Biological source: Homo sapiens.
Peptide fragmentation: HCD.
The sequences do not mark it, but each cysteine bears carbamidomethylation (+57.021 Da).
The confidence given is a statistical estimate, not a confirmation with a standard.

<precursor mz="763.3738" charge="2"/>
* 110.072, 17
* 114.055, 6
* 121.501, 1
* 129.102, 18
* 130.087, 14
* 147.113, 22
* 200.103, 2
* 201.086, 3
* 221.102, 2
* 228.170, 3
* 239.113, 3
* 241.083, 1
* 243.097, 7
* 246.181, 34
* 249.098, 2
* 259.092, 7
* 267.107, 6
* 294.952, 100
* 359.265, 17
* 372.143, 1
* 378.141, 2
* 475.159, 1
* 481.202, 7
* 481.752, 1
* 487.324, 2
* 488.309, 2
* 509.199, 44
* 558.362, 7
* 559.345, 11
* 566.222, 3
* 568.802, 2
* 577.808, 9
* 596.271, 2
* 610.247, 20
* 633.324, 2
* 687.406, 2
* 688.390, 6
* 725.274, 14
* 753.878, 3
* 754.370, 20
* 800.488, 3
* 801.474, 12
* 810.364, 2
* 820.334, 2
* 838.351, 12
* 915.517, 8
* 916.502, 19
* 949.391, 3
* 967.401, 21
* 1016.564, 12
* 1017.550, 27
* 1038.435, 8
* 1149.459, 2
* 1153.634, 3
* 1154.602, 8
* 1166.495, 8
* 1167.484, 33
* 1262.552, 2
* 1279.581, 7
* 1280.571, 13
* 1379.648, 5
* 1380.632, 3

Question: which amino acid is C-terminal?
K, lysine.

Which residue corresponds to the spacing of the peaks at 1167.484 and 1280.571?
Difference 113.087, in line with leucine or isoleucine (L/I) (residue mass 113.084).

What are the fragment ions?
246.181 y2, 1167.484 b10, 147.113 y1, 754.370 precursor-H2O++, 129.102 y1-H2O, 110.072 immonium H, 359.265 y3, 130.087 y1-NH3, 1280.571 b11, 1016.564 y9, 915.517 y8, 558.362 y5, 1379.648 b12, 228.170 y2-H2O, 800.488 y7, 1153.634 y10, 1262.552 b11-H2O, 633.324 y11-NH3++, 687.406 y6, 568.802 y10-NH3++, 487.324 y4

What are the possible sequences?
(carb)-AEEHTDLEAQIVK
Estimated probability: 0.90

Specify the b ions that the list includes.
b10, b11 and b12.

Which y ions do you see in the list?
y1, y2, y3, y4, y5, y6, y7, y8, y9 and y10.